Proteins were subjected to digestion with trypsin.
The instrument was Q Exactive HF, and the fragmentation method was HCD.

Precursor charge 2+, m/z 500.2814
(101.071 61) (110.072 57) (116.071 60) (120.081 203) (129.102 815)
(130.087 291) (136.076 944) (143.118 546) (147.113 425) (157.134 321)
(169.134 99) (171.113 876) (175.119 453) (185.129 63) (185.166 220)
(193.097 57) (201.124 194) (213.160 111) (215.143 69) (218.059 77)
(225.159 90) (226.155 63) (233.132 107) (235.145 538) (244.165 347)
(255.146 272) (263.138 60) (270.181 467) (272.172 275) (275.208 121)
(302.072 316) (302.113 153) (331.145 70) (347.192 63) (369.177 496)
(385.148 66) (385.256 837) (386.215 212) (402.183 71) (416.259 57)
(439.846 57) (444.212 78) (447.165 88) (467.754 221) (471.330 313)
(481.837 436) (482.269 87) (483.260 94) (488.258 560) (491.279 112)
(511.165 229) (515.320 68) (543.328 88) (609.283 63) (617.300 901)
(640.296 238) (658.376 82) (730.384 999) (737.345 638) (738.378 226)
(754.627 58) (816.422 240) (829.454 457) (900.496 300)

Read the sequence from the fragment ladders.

For precursor m/z 500.2814 and charge 2+: neutral mass 998.548 Da.

Reading the y ions from the C-terminus, with water plus a proton (19.018) as the start:
y1 175.119: +156.101 = R
y? 488.258: +313.139 = a gap that this step does not resolve
y? 617.300: +129.042 = E
y? 730.384: +113.084 = L/I
y? 829.454: +99.070 = V
y? 900.496: +71.042 = A
Between the last y ion and the whole peptide (MH+): 99.06 = V

Reading from the N-terminal end, the b series starts at a proton (1.007):
b2 171.113: +170.106 = a gap, perhaps A + V, or G + L/I
b3 270.181: +99.068 = V

What the steps support is VAVLE{313.139}R; they leave the rest open. L stands for leucine or isoleucine, which have the same mass.

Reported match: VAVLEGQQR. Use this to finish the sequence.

The gap of 313.139 is GQQ, calculated 313.139.
Whole peptide: calculated 998.551 Da, measured 998.548.

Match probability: 0.99
Annotated peaks: 101.071 -> Q immonium, 143.118 -> a2, 171.113 -> b2, 175.119 -> y1, 270.181 -> b3, 488.258 -> y4, 491.279 -> p-H2O²⁺, 617.300 -> y5, 730.384 -> y6, 829.454 -> y7, 900.496 -> y8